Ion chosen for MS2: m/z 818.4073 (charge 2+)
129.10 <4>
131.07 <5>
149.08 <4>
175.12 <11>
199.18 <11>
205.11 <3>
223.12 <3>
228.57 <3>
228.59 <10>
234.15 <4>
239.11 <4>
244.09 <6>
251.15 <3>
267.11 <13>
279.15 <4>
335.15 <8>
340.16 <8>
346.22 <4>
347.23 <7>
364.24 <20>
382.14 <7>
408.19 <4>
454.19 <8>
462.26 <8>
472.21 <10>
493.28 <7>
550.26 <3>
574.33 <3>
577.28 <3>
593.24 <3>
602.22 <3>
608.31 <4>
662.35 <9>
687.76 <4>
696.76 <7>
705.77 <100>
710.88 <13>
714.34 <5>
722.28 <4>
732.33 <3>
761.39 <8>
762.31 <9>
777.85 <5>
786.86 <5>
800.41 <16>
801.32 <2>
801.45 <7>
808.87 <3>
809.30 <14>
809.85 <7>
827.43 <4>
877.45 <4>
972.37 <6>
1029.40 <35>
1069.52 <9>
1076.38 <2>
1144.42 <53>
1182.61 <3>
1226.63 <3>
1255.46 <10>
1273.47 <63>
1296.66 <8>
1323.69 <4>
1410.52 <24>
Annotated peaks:
y1-H2O+: 129.10
b3+: 340.16
b5-NH3+: 550.26
y5+: 577.28
y6+: 714.34
y13++: 761.39
y7+: 827.43
y9+: 1069.52
y10+: 1182.61
y11+: 1296.66
Suggested sequence: NPQNLNQIHEETAK [0.90]
Modifications: none | Share of listed intensity explained: 8% | Protein match: C2 domain-containing protein 3 (C2CD3, Q4AC94) | Position in protein: 745-758 | Organism: Homo sapiens | Measured neutral mass: 1634.800 Da

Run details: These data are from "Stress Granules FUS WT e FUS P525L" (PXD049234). The sample analysed here came from Homo sapiens. Experimental condition: material: stress granule immunoprecipitate; genotype: FUS wild type; treatment: anti-GFP pull-down (GFP-G3BP1); stress: sodium arsenite 0.5 mM. The digest was prepared with trypsin. Instrument and fragmentation method: Orbitrap Exploris 480, HCD.